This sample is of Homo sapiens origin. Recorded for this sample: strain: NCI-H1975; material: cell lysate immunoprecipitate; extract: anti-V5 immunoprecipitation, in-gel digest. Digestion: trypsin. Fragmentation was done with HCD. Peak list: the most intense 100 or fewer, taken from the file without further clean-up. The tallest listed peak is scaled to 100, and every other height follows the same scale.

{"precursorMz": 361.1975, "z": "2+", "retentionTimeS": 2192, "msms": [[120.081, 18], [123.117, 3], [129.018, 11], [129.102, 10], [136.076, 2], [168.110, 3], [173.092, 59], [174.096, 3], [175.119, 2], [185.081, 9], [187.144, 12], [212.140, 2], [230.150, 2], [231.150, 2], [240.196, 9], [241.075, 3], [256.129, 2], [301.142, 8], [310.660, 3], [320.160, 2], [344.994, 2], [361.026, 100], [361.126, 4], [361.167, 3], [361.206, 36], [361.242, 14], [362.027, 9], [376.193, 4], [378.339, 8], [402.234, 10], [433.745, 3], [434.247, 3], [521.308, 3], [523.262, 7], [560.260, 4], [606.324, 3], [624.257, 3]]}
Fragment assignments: 173.092 = y2 +GP; 320.160 = y3 +F; 230.150 = b2 +KT; 402.234 = b4 +TA; 606.324 = b6 +FG; 212.140 = b2-H2O; 120.081 = imm(F); 174.096 = y2 isotope
Sequences that fit:
1) KTTAFGP | 0.95
Mods: none; Molecular formula: C33H52N8O10; Theoretical neutral mass: 720.3806 Da; Matched intensity: 26%; Bond coverage: 4 of 6; Organism: Homo sapiens; Order not shown by the fragments: K1-T2, T3-A4